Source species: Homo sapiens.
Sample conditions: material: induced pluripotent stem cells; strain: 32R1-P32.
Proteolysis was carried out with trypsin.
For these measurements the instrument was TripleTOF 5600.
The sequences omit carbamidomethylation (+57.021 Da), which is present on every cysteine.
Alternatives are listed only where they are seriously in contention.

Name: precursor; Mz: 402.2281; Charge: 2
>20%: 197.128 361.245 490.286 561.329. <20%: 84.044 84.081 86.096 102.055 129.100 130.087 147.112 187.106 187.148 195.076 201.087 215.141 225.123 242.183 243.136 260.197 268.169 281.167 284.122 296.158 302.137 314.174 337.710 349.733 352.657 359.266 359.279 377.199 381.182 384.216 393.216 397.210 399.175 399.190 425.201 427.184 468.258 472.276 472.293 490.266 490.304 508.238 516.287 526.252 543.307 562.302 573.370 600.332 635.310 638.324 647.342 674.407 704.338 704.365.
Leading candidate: ELAETIK (confidence 99%)
Modifications: none
Molecular formula: C35H62N8O13
Precursor error: -2.5 ppm
Bond coverage: 6 of 6
Species: Homo sapiens
Residues the ladder does not order: none
Ion assignments:
ion	m/z
y5	561.329
y3	361.245
y4	490.286
a2	215.141
y2	260.197
y1	147.112
b2-H2O	225.123
internal AE	201.087
b3-H2O	296.158
y4-H2O	472.276
y5-H2O	543.307
imm(L/I)	86.096
y5++	281.167
internal AET	302.137
b5-H2O	526.252
imm(K-NH3)	84.081
y6	674.407
imm(E-H2O)	84.044
y1-NH3	130.087
b4-H2O	425.201
a1	102.055
p-H2O++	393.216
b2	243.136
b3	314.174
y6++	337.710